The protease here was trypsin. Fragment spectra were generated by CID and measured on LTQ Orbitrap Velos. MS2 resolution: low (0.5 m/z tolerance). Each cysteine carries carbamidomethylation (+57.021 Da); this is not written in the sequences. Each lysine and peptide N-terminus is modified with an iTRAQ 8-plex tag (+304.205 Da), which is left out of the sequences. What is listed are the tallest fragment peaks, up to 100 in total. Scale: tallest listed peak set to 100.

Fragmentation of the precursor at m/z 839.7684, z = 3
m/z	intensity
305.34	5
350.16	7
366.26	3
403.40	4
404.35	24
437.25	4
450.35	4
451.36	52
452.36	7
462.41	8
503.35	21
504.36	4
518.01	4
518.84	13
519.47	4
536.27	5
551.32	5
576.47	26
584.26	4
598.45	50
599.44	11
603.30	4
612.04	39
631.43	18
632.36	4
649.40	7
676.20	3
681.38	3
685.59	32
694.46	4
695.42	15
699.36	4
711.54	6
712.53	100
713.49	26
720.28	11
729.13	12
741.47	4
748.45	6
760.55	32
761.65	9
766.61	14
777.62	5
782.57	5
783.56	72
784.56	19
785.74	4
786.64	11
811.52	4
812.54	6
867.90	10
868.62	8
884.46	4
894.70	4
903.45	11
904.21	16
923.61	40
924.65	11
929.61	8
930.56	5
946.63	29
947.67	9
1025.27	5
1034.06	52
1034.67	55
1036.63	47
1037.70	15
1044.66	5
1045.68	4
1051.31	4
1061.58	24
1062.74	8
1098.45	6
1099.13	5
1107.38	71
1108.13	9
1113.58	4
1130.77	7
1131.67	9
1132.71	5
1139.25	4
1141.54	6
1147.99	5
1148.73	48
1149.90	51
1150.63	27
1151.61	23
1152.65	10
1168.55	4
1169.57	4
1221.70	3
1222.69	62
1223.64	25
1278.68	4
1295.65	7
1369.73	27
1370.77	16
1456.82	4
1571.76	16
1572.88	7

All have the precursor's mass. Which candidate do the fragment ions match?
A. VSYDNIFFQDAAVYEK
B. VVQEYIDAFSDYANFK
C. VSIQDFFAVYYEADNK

Option B. A count of matched b and y ions gives 4 for A, 20 for B and 3 for C.

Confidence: very likely
Marked peaks: 712.53: y3; 783.56: y4; 1222.69: b8; 1034.06: b15 2+; 451.36: y1; 598.45: y2; 1148.73: y7; 1036.63: b6; 923.61: b5; 612.04: b8 2+; 685.59: b9 2+; 760.55: b4; 946.63: y5; 1369.73: b9; 713.49: y3 isotope; 576.47: b7 2+; 1223.64: b8 isotope; 1061.58: y6; 404.35: b1; 503.35: b2; 784.56: y4 isotope; 631.43: b3; 1571.76: b11; 1370.77: b9 isotope; 1037.70: b6 isotope; 695.42: y3-NH3; 518.84: b6 2+; 729.13: b10 2+; 786.64: b11 2+; 599.44: y2 isotope; 903.45: b13 2+; 924.65: b5 isotope; 867.90: b12 2+; 1131.67: y7-NH3; 761.65: b4 isotope; 947.67: y5 isotope; 1062.74: y6 isotope; 462.41: b5 2+; 929.61: y5-NH3; 1295.65: y8; 1572.88: b11 isotope; 452.36: y1 isotope; 930.56: y5-NH3 isotope; 1044.66: y6-NH3; 1132.71: y7-NH3 isotope; 741.47: y10 2+; 1456.82: b10; 1045.68: y6-NH3 isotope; 504.36: b2 isotope; 694.46: y3-H2O; 632.36: b3 isotope; 1278.68: y8-NH3